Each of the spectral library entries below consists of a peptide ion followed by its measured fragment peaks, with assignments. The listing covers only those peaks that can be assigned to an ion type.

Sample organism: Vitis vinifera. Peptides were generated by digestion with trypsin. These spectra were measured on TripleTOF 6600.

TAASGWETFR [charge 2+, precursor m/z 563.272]
120.080 5 imm F
143.081 8 int. AA
145.098 81 a2
155.084 5 b2-H2O
173.092 98 b2
175.115 5 y1
226.122 3 b3-H2O
244.130 23 b3
322.186 5 y2
423.238 14 y3
477.225 5 y8++
477.731 5 y8++ M+1
552.267 26 y4
738.366 15 y5
795.384 43 y6
882.416 59 y7
935.445 5 y8-H2O
953.455 100 y8
1024.480 8 y9
Assignment confidence: 0.99

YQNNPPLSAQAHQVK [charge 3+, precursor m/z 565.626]
101.071 4 imm Q
110.069 4 imm H
136.076 99 imm Y
137.077 5 imm Y M+1
147.113 4 y1
229.098 9 int. NN
243.105 8 int. QN
246.178 4 y2
264.129 4 a2
266.127 4 int. HQ
275.097 7 b2-NH3
292.126 38 b2
308.196 6 int. PPL
337.159 5 int. QAH
357.208 4 y3-NH3
374.244 4 y3
389.149 4 b3-NH3
406.171 16 b3
511.288 15 y4
520.222 16 b4
539.801 11 y10++
582.339 6 y5
588.332 100 y11++
617.264 5 b5
645.358 5 y12++
693.870 6 y13-NH3++
702.374 13 y13++
702.864 8 y13++ M+1
702.880 18 y13++ M+1
710.392 8 y6
757.902 5 y14-NH3++
781.440 11 y7
868.472 20 y8
981.543 5 y9
1078.604 19 y10
1079.589 5 y10 M+1
Assignment confidence: 0.99

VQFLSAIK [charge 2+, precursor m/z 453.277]
120.082 5 imm F
129.100 4 y1-H2O
130.083 4 y1-NH3
147.113 7 y1
200.139 4 a2
211.110 16 b2-NH3
228.135 45 b2
233.161 2 int. FL-CO
260.200 5 y2
261.159 2 int. FL
272.160 2 int. LSA
330.177 3 int. FLS-H2O
331.234 6 y3
348.192 3 int. FLS
375.204 4 b3
394.740 9 y7-H2O++
395.233 3 y7-NH3++
403.738 9 y7++
418.262 12 y4
419.230 5 int. FLSA
444.762 5 p-NH3++
531.352 11 y5
532.363 1 y5 M+1
660.405 1 y6-H2O
678.419 100 y6
788.470 2 y7-H2O
789.450 15 y7-NH3
806.484 13 y7
Assignment confidence: 0.99